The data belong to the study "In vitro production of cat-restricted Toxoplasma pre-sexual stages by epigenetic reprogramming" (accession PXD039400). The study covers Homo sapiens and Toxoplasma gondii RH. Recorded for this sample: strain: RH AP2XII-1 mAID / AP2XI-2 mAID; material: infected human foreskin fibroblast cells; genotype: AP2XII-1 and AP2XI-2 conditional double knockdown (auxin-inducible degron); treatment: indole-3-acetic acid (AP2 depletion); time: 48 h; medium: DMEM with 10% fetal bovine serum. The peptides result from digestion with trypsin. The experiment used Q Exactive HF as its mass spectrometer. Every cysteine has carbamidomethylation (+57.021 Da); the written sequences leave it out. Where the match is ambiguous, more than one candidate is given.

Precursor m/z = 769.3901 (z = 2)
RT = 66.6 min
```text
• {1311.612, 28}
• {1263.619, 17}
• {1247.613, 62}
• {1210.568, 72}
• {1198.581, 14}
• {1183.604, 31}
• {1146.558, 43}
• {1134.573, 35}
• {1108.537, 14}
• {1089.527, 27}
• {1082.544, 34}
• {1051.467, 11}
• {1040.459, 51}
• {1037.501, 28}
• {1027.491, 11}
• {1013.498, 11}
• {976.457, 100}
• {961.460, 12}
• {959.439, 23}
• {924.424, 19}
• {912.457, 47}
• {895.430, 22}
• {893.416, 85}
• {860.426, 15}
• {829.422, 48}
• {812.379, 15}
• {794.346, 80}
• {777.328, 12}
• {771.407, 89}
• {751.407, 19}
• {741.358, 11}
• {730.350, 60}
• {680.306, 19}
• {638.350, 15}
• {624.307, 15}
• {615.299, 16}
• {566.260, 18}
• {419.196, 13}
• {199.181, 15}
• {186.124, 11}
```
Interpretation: LLTGLM(ox)VNNSM(ox)AGGK - confident, 99%
Error: +1.1 ppm
Intensity explained: 56%
Measured neutral mass: 1536.766 Da
Order not fixed by the main ion series: G4-L5, S10-K15
Fragment assignments: 186.12 [y2-H2O]; 199.18 [a2]; 419.20 [internal TGLM(ox)]; 566.26 [y6]; 680.31 [y7]; 730.35 [y8-CH4SO]; 777.33 [y8-NH3]; 794.35 [y8]; 829.42 [y9-CH4SO]; 893.42 [y9]; 976.46 [y10-CH4SO]; 1040.46 [y10]; 1146.56 [y12-CH4SO]; 1210.57 [y12]; 1247.61 [y13-CH4SO]; 1311.61 [y13]